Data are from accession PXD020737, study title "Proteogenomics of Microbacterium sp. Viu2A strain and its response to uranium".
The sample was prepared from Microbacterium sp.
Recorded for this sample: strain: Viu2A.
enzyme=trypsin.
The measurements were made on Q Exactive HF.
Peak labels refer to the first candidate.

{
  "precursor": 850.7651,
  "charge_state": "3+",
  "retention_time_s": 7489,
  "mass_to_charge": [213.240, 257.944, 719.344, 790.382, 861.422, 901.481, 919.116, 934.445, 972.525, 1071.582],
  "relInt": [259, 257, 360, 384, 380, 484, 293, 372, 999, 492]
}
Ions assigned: 790.382 = y7 | 861.422 = y8 | 934.445 = b9 | 719.344 = y6
Call: VIDAHDAPDVLTVETLAAAESWAR
Probability: 60%
Neutral mass: 2549.273 Da